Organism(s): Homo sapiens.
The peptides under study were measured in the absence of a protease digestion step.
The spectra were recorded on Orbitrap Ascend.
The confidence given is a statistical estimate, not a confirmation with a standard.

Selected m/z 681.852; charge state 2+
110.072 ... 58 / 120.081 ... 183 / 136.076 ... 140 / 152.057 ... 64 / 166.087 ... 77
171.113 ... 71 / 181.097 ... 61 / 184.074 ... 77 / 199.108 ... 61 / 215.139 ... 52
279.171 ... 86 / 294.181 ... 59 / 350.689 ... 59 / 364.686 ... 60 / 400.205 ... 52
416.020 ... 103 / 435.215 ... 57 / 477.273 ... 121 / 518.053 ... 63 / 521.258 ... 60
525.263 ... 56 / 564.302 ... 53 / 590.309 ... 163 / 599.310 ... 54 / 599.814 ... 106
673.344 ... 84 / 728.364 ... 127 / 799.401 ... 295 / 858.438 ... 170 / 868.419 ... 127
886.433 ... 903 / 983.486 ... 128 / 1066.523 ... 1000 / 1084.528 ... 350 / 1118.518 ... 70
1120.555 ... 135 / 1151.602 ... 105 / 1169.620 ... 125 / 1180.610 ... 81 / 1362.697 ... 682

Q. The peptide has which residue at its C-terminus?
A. Phenylalanine (F)

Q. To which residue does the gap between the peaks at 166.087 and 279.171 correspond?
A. With a residue mass of 113.084, leucine or isoleucine (L/I) matches the gap of 113.084.

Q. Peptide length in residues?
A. It contains 11 residues.

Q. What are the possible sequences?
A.
- RWFTHASPTLF [secure]

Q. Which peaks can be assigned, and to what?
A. 110.072 immonium H, 120.081 immonium F, 166.087 y1, 171.113 internal PT-CO, 181.097 internal PT-H2O, 199.108 internal PT, 215.139 internal TL, 279.171 y2, 364.686 b5^2, 400.205 b6^2, 477.273 y4, 564.302 y5, 590.309 b10-H2O^2, 599.310 b10^2, 673.344 parent-NH3^2, 728.364 b5, 799.401 b6, 858.438 a7, 868.419 b7-H2O, 886.433 b7, 983.486 b8, 1066.523 b9-H2O, 1084.528 b9, 1362.697 parent

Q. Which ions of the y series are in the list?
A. y1, y2, y4 and y5.

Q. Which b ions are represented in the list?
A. b5, b6, b7, b8, b9 and b10.

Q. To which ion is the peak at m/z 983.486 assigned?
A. m/z 983.486 is labelled b8, which refers to the first 8 residues (RWFTHASP), charge 1+.